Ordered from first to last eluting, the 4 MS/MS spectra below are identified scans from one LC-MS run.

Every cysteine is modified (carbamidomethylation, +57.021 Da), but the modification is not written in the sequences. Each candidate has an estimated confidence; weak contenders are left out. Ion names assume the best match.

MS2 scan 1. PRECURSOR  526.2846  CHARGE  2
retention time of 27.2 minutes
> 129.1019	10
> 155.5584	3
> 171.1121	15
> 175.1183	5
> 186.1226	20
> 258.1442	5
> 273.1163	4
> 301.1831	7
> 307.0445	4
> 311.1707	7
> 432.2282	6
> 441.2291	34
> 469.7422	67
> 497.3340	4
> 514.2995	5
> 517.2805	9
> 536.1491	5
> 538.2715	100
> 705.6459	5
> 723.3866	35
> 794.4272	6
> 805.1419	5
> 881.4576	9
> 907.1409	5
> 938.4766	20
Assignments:
m/z 175.12: y1+
m/z 538.27: y4+
m/z 723.39: y6+
m/z 794.43: y7+
m/z 881.46: y8+
m/z 938.48: y9+
m/z 469.74: y9++
m/z 171.11: b2+
m/z 258.14: b3+
m/z 514.30: b6+
m/z 432.23: y8-H2O++
m/z 311.17: b4-H2O+
m/z 517.28: prec-H2O++
m/z 186.12: internal GK
m/z 273.12: internal GSAG
Best candidate: IGSAGKPHER - 0.99
Molecular formula: C44H74N16O14 | Precursor mass error: -2.3 ppm | Intensity explained: 79%

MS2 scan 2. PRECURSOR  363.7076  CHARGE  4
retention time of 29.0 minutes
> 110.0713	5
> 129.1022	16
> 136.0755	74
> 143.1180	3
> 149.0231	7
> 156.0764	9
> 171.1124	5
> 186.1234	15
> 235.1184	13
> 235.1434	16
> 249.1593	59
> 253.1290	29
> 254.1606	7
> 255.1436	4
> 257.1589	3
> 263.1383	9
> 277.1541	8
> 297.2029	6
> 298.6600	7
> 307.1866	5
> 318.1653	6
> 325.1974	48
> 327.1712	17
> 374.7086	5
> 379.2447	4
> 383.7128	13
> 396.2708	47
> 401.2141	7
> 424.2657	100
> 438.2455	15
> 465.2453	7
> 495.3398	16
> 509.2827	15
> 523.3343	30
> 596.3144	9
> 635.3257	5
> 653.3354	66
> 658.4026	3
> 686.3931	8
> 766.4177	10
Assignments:
m/z 156.08: y1+
m/z 253.13: y2+
m/z 438.25: y4+
m/z 509.28: y5+
m/z 255.14: y5++
m/z 596.31: y6+
m/z 298.66: y6++
m/z 653.34: y7+
m/z 327.17: y7++
m/z 766.42: y8+
m/z 383.71: y8++
m/z 465.25: y9++
m/z 254.16: b2+
m/z 325.20: b3+
m/z 424.27: b4+
m/z 523.33: b5+
m/z 686.39: b6+
m/z 235.12: y2-H2O+
m/z 635.33: y7-H2O+
m/z 318.17: y7-H2O++
m/z 374.71: y8-H2O++
m/z 307.19: b3-H2O+
m/z 297.20: a3+
m/z 396.27: a4+
m/z 495.34: a5+
m/z 658.40: a6+
m/z 143.12: internal AV-CO
m/z 171.11: internal AV
m/z 186.12: internal GK
m/z 235.14: internal VY-CO
m/z 249.16: internal YI-CO
m/z 257.16: internal AGK
m/z 263.14: internal VY
m/z 277.15: internal YI
m/z 110.07: immonium H
m/z 136.08: immonium Y
Best candidate: RPAVVYIGSAGKPH - 0.99
Molecular formula: C66H106N20O17 | Precursor mass error: -2.2 ppm | Intensity explained: 95%

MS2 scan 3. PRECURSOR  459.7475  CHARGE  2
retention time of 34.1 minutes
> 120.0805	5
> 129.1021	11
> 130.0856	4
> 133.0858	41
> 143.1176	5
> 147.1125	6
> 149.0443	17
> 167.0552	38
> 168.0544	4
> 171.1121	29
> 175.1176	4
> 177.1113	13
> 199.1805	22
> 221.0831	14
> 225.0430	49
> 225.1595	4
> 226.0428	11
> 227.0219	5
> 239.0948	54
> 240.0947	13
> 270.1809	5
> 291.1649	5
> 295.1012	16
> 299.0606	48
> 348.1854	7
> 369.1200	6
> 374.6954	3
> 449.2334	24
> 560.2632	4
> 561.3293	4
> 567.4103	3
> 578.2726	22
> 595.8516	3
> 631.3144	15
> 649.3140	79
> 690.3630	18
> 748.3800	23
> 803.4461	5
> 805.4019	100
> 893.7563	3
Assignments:
m/z 147.11: y1+
m/z 291.16: y3+
m/z 348.19: y4+
m/z 449.23: y5+
m/z 578.27: y6+
m/z 649.31: y7+
m/z 748.38: y8+
m/z 374.70: y8++
m/z 805.40: y9+
m/z 171.11: b2+
m/z 270.18: b3+
m/z 129.10: y1-H2O+
m/z 130.09: y1-NH3+
m/z 560.26: y6-H2O+
m/z 143.12: a2+
Best candidate: IGVAETGSGK - 0.99
Molecular formula: C38H67N11O15 | Precursor mass error: -1.5 ppm | Intensity explained: 44%

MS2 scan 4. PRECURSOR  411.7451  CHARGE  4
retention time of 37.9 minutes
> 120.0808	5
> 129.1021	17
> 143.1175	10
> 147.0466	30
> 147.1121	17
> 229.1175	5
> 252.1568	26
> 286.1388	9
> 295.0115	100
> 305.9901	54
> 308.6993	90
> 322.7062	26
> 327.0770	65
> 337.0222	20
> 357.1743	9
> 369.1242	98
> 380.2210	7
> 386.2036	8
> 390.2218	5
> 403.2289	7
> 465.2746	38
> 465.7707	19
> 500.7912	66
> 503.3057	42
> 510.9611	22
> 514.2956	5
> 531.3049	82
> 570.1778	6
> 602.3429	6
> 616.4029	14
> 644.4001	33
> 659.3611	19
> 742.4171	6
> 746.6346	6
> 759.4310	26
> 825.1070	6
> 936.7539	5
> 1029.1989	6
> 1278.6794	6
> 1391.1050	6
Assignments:
m/z 147.11: y1+
m/z 403.23: y3+
m/z 322.71: y5++
m/z 759.43: y6+
m/z 380.22: y6++
m/z 465.27: y8++
m/z 510.96: y14+++
m/z 531.30: b5+
m/z 644.40: b6+
m/z 500.79: b10++
m/z 129.10: y1-H2O+
m/z 386.20: y3-NH3+
m/z 514.30: y4-NH3+
m/z 742.42: y6-NH3+
m/z 143.12: a2+
m/z 503.31: a5+
m/z 286.14: internal GID
m/z 357.17: internal AGID
m/z 120.08: immonium F
Best candidate: LGRGFIAGIDLKQQK - 0.99
Molecular formula: C74H126N22O20 | Precursor mass error: -0.4 ppm | Intensity explained: 43%

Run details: Sampled organism(s): Homo sapiens. The experiment used HCD for fragmentation.